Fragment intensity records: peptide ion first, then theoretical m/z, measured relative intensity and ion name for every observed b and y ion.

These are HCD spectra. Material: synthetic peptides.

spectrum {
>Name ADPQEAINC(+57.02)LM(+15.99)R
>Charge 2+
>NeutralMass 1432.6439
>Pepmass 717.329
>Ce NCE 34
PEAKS
175.119, 100 [y_1]
187.071, 21 [b_2]
284.124, 13 [b_3]
322.154, 26 [y_2]
412.183, 26 [b_4]
435.238, 25 [y_3]
541.225, 52 [b_5]
612.262, 35 [b_6]
725.346, 14 [b_7]
}

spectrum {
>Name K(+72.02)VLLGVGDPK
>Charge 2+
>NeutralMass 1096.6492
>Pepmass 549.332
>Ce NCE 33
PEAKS
147.113, 17 [y_1]
244.166, 100 [y_2]
258.145, 4 [y_5(2+)]
300.192, 43 [b_2]
343.198, 1 [y_7(2+)]
359.193, 2 [y_3]
413.276, 33 [b_3]
416.214, 8 [y_4]
515.282, 5 [y_5]
526.360, 3 [b_4]
572.304, 31 [y_6]
583.381, 4 [b_5]
682.450, 1 [b_6]
685.388, 26 [y_7]
798.472, 64 [y_8]
854.498, 1 [b_8]
897.540, 9 [y_9]
}

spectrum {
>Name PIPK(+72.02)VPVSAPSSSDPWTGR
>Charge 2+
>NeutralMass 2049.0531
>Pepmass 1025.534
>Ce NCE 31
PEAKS
175.119, 26 [y_1]
211.144, 9 [b_2]
232.140, 1 [y_2]
308.197, 2 [b_3]
508.313, 15 [b_4]
529.816, 3 [b_10(2+)]
607.381, 44 [b_5]
616.320, 38 [y_5]
673.820, 3 [y_13(2+)]
771.881, 5 [y_15(2+)]
803.503, 1 [b_7]
818.379, 5 [y_7]
859.443, 1 [b_16(2+)]
905.411, 3 [y_8]
920.465, 70 [y_17(2+)]
977.007, 4 [y_18(2+)]
1089.496, 21 [y_10]
1160.533, 9 [y_11]
1247.565, 11 [y_12]
1319.721, 1 [b_13]
1346.634, 6 [y_13]
1443.686, 100 [y_14]
1542.755, 12 [y_15]
}

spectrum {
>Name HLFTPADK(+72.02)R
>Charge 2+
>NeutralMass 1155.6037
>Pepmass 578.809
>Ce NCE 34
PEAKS
175.119, 100 [y_1]
251.150, 40 [b_2]
375.235, 38 [y_2]
380.203, 12 [y_6(2+)]
398.219, 4 [b_3]
561.299, 8 [y_4]
658.352, 16 [y_5]
759.400, 16 [y_6]
906.468, 60 [y_7]
982.499, 48 [b_8]
1019.552, 23 [y_8]
}

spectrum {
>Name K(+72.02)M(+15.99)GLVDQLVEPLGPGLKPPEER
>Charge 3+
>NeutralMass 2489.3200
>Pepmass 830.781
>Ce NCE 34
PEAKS
175.119, 36 [y_1]
304.162, 26 [y_2]
314.158, 2 [y_5(2+)]
348.159, 27 [b_2]
405.180, 21 [b_3]
487.255, 5 [b_8(2+)]
511.785, 11 [y_9(2+)]
518.264, 16 [b_4]
530.257, 8 [y_4]
540.296, 17 [y_10(2+)]
596.838, 3 [y_11(2+)]
617.333, 12 [b_5]
627.310, 100 [y_5]
645.364, 52 [y_12(2+)]
709.886, 8 [y_13(2+)]
732.360, 7 [b_6]
755.405, 19 [y_6]
759.420, 8 [y_14(2+)]
815.962, 8 [y_15(2+)]
860.418, 19 [b_7]
868.469, 4 [b_16(2+)]
868.489, 4 [y_7]
879.991, 3 [y_16(2+)]
925.510, 21 [y_8]
937.505, 12 [y_17(2+)]
973.502, 11 [b_8]
987.039, 9 [y_18(2+)]
1022.563, 37 [y_9]
1072.092, 10 [y_20(2+)]
1079.584, 38 [y_10]
1192.668, 10 [y_11]
1289.721, 88 [y_12]
1418.764, 22 [y_13]
1517.832, 14 [y_14]
1630.916, 4 [y_15]
}

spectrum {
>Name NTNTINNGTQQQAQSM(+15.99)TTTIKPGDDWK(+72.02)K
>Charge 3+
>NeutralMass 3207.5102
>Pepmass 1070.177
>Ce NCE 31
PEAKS
147.113, 22 [y_1]
216.098, 55 [b_2]
330.141, 2 [b_3]
347.229, 17 [y_2]
431.188, 68 [b_4]
523.269, 3 [y_8(2+)]
533.308, 28 [y_3]
544.273, 12 [b_5]
630.335, 14 [y_10(2+)]
648.335, 8 [y_4]
658.315, 10 [b_6]
731.383, 16 [y_12(2+)]
772.358, 5 [b_7]
820.384, 3 [y_6]
829.380, 3 [b_8]
848.417, 16 [y_14(2+)]
917.436, 100 [y_7]
947.964, 6 [y_16(2+)]
1011.994, 27 [y_17(2+)]
1045.531, 27 [y_8]
1140.052, 14 [y_19(2+)]
1158.615, 3 [y_9]
1190.576, 8 [y_20(2+)]
1219.087, 18 [y_21(2+)]
1259.663, 7 [y_10]
1276.108, 5 [y_22(2+)]
1333.130, 31 [y_23(2+)]
1360.711, 6 [y_11]
1389.672, 24 [y_24(2+)]
1440.196, 12 [y_25(2+)]
}

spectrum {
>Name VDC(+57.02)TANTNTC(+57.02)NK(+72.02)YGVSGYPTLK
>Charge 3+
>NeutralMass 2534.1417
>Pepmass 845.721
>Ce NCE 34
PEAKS
147.113, 9 [y_1]
215.103, 12 [b_2]
260.197, 14 [y_2]
361.245, 6 [y_3]
458.297, 100 [y_4]
461.256, 2 [y_9(2+)]
621.361, 8 [y_5]
661.261, 3 [b_6]
678.382, 27 [y_6]
765.414, 65 [y_7]
864.483, 16 [y_8]
921.504, 83 [y_9]
1084.567, 45 [y_10]
1284.683, 8 [y_11]
1398.726, 6 [y_12]
}

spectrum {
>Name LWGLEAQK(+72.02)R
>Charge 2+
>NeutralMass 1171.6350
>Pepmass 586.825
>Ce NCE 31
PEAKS
175.119, 10 [y_1]
300.171, 23 [b_2]
357.192, 14 [b_3]
375.235, 6 [y_2]
408.732, 1 [y_6(2+)]
437.243, 1 [y_7(2+)]
470.276, 1 [b_4]
503.294, 7 [y_3]
530.283, 8 [y_8(2+)]
574.331, 26 [y_4]
599.319, 1 [b_5]
670.356, 1 [b_6]
703.373, 26 [y_5]
816.457, 11 [y_6]
873.479, 100 [y_7]
1059.558, 8 [y_8]
}

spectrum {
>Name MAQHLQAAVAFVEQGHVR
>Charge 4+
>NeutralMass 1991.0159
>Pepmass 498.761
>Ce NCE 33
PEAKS
175.119, 44 [y_1]
203.085, 5 [b_2]
206.127, 4 [y_3(2+)]
274.187, 13 [y_2]
355.176, 5 [b_6(2+)]
363.188, 8 [y_6(2+)]
381.209, 9 [y_10(3+)]
390.695, 12 [b_7(2+)]
411.246, 9 [y_3]
412.722, 21 [y_7(2+)]
426.213, 5 [b_8(2+)]
468.202, 6 [b_4]
468.268, 42 [y_4]
475.747, 4 [b_9(2+)]
486.257, 11 [y_8(2+)]
521.775, 8 [y_9(2+)]
571.309, 4 [y_10(2+)]
581.286, 10 [b_5]
596.326, 50 [y_5]
597.320, 15 [y_16(3+)]
642.346, 4 [y_12(2+)]
709.345, 14 [b_6]
725.369, 100 [y_6]
780.382, 19 [b_7]
824.437, 55 [y_7]
851.419, 25 [b_8]
950.488, 8 [b_9]
971.506, 35 [y_8]
1021.525, 7 [b_10]
1042.543, 21 [y_9]
}

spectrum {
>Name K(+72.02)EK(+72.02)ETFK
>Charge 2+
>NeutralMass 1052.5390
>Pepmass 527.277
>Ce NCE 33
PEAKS
147.113, 37 [y_1]
294.181, 25 [y_2]
330.166, 35 [b_2]
362.697, 1 [y_5(2+)]
380.690, 3 [b_5(2+)]
395.229, 31 [y_3]
524.271, 21 [y_4]
530.282, 24 [b_3]
659.325, 11 [b_4]
724.388, 100 [y_5]
760.372, 41 [b_5]
853.430, 79 [y_6]
907.441, 1 [b_6]
}

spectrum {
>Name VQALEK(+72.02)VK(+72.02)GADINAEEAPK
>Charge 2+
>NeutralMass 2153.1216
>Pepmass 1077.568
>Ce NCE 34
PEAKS
147.113, 13 [y_1]
228.134, 60 [b_2]
244.166, 52 [y_2]
299.171, 86 [b_3]
315.203, 16 [y_3]
412.255, 10 [b_4]
444.245, 14 [y_4]
541.298, 13 [b_5]
573.288, 10 [y_5]
642.346, 7 [b_11(2+)]
644.325, 9 [y_6]
741.414, 16 [b_6]
758.368, 21 [y_7]
840.483, 8 [b_7]
871.452, 18 [y_8]
986.479, 21 [y_9]
1057.516, 14 [y_10]
1114.537, 100 [y_11]
1314.654, 86 [y_12]
1413.722, 37 [y_13]
1613.838, 12 [y_14]
1742.881, 12 [y_15]
}